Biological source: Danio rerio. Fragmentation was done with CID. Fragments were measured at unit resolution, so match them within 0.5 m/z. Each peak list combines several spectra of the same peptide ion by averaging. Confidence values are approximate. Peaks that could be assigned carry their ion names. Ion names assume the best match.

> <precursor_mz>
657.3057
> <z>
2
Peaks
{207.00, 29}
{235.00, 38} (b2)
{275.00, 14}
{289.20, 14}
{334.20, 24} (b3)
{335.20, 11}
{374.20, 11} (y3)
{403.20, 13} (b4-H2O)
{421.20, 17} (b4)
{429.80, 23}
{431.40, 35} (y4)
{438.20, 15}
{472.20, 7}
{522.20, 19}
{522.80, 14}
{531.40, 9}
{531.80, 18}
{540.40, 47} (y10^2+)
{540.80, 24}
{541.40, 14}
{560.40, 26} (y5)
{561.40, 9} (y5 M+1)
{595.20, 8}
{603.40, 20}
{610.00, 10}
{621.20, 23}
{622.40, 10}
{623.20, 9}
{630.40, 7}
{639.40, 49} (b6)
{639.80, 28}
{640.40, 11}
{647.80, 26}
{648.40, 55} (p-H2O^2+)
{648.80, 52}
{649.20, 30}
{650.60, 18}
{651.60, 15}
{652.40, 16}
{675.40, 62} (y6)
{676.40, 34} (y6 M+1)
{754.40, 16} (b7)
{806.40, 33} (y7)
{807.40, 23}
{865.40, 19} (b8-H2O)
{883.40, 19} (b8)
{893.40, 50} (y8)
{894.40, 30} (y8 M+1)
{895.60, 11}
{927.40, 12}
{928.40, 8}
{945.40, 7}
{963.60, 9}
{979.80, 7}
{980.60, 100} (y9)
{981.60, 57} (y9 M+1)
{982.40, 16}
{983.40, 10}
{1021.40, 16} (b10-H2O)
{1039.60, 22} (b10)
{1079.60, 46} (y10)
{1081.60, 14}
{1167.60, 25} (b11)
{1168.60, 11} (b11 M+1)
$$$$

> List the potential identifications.
SFVSSMDEGVQK
Certainty: high, 99%

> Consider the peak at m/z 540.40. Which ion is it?
The peak at m/z 540.40 is assigned to y10^2+, which represents the last 10 residues (VSSMDEGVQK), charge 2+.

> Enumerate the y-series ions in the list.
y3, y4, y5, y6, y7, y8, y9 and y10.

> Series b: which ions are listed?
b2, b3, b4, b6, b7, b8, b10 and b11.